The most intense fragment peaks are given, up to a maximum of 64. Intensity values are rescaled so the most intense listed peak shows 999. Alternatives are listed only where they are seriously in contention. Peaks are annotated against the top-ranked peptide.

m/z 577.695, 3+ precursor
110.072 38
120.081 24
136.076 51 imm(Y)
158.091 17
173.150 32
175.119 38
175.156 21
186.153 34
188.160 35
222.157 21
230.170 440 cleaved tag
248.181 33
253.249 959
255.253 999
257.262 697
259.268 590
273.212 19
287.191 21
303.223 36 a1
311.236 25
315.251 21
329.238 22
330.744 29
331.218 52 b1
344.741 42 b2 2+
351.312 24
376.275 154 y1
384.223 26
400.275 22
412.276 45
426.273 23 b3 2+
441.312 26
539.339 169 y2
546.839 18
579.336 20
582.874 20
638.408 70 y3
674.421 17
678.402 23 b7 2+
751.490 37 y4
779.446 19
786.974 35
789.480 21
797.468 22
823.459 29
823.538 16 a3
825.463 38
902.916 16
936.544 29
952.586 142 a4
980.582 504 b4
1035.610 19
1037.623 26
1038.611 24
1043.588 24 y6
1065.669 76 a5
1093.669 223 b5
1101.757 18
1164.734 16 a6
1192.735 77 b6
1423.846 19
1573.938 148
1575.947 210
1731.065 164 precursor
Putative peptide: (tmt)-TK(tmt)YELVYK(tmt) (0.99)
Elemental formula: C74[13C]12H138N13[15N]3O20; Monoisotopic mass: 1730.0587 Da; Matched intensity: 34%; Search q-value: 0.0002; Neutral mass: 1730.063 Da

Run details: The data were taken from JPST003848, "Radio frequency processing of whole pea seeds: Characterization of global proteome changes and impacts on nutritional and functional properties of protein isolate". organism=Lathyrus oleraceus subsp. oleraceus. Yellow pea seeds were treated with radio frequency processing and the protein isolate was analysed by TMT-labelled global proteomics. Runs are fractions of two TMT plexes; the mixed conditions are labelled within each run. Sample conditions: material: seed protein isolate. Digestion enzyme: trypsin. The mass spectrometer was Q Exactive.